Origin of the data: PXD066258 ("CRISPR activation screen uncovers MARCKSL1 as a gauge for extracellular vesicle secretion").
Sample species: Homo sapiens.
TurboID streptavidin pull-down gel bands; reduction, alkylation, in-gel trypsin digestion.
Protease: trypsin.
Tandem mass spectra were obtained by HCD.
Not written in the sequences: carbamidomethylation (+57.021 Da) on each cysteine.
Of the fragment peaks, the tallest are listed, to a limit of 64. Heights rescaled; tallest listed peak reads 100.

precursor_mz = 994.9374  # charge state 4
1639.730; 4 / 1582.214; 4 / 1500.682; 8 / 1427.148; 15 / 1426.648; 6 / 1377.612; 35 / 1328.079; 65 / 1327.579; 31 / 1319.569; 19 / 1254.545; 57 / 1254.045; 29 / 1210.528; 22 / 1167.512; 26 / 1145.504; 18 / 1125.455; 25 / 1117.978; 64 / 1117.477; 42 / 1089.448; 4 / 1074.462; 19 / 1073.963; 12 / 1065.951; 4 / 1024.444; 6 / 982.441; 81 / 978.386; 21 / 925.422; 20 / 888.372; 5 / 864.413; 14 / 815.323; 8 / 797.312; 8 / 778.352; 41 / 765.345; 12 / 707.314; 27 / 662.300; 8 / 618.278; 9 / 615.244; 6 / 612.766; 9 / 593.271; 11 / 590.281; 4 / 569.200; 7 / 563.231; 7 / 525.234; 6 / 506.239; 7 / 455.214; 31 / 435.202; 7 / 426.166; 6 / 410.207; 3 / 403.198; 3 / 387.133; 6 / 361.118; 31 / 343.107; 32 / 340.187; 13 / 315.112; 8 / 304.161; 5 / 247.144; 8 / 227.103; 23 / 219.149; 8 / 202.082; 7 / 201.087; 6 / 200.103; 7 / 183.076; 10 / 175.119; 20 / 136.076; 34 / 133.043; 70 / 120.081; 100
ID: EACPELDYFVVFSSVSCGRGNAGQSNYGFANSAMER
Reliability: high
Mods: only the fixed ones | Chemical formula: C169H250N48O58S3 | Calculated mass: 3975.7251 Da | Intensity explained: 86% | Backbone bonds with an ion: 20 of 35 | Species: Homo sapiens | Precursor neutral mass: 3975.720 Da
Interpreted peaks: 120.08 = imm(F), 133.04 = imm(C(cam)), 136.08 = imm(Y), 175.12 = y(1), 183.08 = b(2)-H2O, 201.09 = b(2), 202.08 = internal SN, 219.15 = internal FV-CO, 227.10 = internal PE, 247.14 = internal FV, 304.16 = y(2), 340.19 = internal PEL, 343.11 = b(3)-H2O, 361.12 = b(3), 387.13 = internal CPE, 410.21 = internal YFV, 426.17 = internal DYF, 435.20 = y(3), 455.21 = internal PELD, 506.24 = y(4), 525.23 = internal DYFV, 569.20 = b(5)-H2O, 593.27 = y(5), 618.28 = internal PELDY, 707.31 = y(6), 765.35 = internal PELDYF, 778.35 = y(7), 797.31 = b(7)-H2O, 815.32 = b(7), 925.42 = y(8), 978.39 = b(8), 982.44 = y(9), 1073.96 = y(20)(2+), 1074.46 = y(20)(2+) iso1, 1117.48 = y(21)(2+), 1117.98 = y(21)(2+) iso1, 1125.46 = b(9), 1145.50 = y(10), 1210.53 = y(23)(2+), 1254.05 = y(24)(2+), 1254.55 = y(24)(2+) iso1, 1327.58 = y(25)(2+), 1328.08 = y(25)(2+) iso1, 1426.65 = y(27)(2+), 1427.15 = y(27)(2+) iso1